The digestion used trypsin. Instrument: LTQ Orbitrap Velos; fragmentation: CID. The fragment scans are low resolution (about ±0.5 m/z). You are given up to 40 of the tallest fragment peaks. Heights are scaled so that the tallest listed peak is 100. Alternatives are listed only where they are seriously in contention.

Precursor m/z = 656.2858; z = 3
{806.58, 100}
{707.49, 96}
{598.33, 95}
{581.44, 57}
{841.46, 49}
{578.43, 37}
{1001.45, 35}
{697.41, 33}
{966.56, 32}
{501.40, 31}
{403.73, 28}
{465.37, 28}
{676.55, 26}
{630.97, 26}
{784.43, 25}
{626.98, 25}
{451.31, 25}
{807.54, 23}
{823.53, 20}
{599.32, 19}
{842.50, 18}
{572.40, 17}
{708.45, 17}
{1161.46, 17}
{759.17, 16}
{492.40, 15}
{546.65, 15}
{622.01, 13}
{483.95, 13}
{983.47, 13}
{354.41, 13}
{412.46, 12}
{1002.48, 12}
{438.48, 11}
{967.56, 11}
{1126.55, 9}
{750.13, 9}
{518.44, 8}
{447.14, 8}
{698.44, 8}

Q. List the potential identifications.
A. [iTRAQ8plex]-C[Carbamidomethyl]IEVC[Carbamidomethyl]C[Carbamidomethyl]GSVM[Oxidation]EM[Oxidation]R (0.99)

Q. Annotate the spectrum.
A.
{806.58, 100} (b4)
{707.49, 96} (b3)
{598.33, 95} (y4)
{581.44, 57} (y9^2)
{841.46, 49} (y7)
{578.43, 37} (b2)
{1001.45, 35} (y8)
{697.41, 33} (y5)
{966.56, 32} (b5)
{501.40, 31} (y8^2)
{403.73, 28} (unassigned)
{465.37, 28} (b1)
{676.55, 26} (b9-H2O^2)
{630.97, 26} (y10^2)
{784.43, 25} (y6)
{626.98, 25} (b8-H2O^2)
{451.31, 25} (y3)
{807.54, 23} (b4+i)
{823.53, 20} (b11^2)
{599.32, 19} (y4+i)
{842.50, 18} (y7+i)
{572.40, 17} (y9-H2O^2)
{708.45, 17} (b3+i)
{1161.46, 17} (y9)
{759.17, 16} (b10^2)
{492.40, 15} (y8-H2O^2)
{546.65, 15} (unassigned)
{622.01, 13} (y10-H2O^2)
{483.95, 13} (b5^2)
{983.47, 13} (y8-H2O)
{354.41, 13} (b3^2)
{412.46, 12} (y7-H2O^2)
{1002.48, 12} (y8+i)
{438.48, 11} (unassigned)
{967.56, 11} (b5+i)
{1126.55, 9} (b6)
{750.13, 9} (b10-H2O^2)
{518.44, 8} (unassigned)
{447.14, 8} (unassigned)
{698.44, 8} (y5+i)

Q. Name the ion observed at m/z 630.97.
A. At m/z 630.97 the ion is y10^2, which denotes the last 10 residues (VCCGSVMEMR), charge 2+.